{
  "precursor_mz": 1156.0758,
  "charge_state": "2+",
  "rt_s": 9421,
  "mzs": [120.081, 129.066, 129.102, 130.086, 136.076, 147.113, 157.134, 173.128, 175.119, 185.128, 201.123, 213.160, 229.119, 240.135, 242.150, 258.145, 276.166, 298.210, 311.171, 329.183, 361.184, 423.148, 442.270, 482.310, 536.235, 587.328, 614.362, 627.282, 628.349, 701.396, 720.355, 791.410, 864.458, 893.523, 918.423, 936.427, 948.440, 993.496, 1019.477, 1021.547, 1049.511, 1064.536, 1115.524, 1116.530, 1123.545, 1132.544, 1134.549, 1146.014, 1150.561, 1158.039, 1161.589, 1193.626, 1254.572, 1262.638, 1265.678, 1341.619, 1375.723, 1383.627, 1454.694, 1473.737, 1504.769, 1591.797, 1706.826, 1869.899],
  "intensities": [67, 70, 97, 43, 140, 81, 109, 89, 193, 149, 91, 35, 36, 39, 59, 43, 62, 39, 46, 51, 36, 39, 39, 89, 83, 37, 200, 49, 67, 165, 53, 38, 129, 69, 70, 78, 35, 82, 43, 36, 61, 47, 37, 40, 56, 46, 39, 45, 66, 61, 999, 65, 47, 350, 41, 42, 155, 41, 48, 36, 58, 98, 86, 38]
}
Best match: AILGSYDSELTPAEYSPQLTR (very high)
Modified residues: none
Chemical formula: C102H159N25O36
Calculated monoisotopic mass: 2310.1380 Da
Error: -0.4 ppm
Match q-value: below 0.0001
Taxon: Homo sapiens
What each peak is: 175.119 y1, 276.166 y2, 614.362 y5, 701.396 y6, 864.458 y7, 993.496 y8, 1064.536 y9, 1161.589 y10, 1262.638 y11, 1375.723 y12, 1504.769 y13, 1591.797 y14, 1706.826 y15, 1869.899 y16, 185.128 b2, 298.210 b3, 442.270 b5, 720.355 b7, 936.427 b9, 1049.511 b10, 1150.561 b11, 918.423 b9-H2O, 1132.544 b11-H2O, 157.134 a2, 240.135 int(LGS-H2O), 242.150 int(QL), 258.145 int(LGS), 423.148 int(GSYD), 136.076 immonium Y

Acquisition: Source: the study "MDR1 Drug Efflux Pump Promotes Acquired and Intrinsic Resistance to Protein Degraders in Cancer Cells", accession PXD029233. The sample was sourced from Homo sapiens. Peptides were generated by digestion with trypsin. MS/MS fragmentation: HCD.